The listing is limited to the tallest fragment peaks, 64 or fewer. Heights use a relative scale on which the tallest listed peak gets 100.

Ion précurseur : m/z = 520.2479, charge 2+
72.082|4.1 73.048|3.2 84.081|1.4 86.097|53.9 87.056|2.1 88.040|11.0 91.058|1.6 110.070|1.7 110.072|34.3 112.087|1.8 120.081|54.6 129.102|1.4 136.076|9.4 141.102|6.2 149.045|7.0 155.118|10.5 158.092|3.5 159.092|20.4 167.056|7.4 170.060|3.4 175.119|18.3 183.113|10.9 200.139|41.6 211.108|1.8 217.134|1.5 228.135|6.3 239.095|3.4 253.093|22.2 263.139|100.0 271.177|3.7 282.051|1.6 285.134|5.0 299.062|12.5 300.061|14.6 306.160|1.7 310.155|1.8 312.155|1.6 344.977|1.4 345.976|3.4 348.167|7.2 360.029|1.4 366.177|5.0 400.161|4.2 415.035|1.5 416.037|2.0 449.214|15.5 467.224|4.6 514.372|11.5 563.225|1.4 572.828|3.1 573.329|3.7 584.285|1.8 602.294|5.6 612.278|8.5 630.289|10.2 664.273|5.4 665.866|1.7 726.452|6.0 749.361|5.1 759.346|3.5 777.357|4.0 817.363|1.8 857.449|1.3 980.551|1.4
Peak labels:
y2+ +PF: 263.14
b2+ +HD: 253.09
b3+ +L: 366.18
b4+ +T: 467.22
b5+ +Y: 630.29
b6+ +F: 777.36
b3-H2O+: 348.17
b4-H2O+: 449.21
b5-H2O+: 612.28
b6-H2O+: 759.35
a5+: 602.29
a6+: 749.36
immonium L/I: 86.10
immonium D: 88.04
immonium H: 110.07
immonium F: 120.08
immonium Y: 136.08
Top candidate: HDLTYFPF
Confidence in the match: 95%
Calculated monoisotopic mass: 1038.4811 Da; Intensity explained: 58%; Bonds covered: 5 of 7; Measured neutral mass: 1038.481 Da; Specificity: one end was not made by the enzyme; Order not fixed by the main ion series: H1-D2, P7-F8

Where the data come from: Digest: trypsin. Instrument: Q Exactive.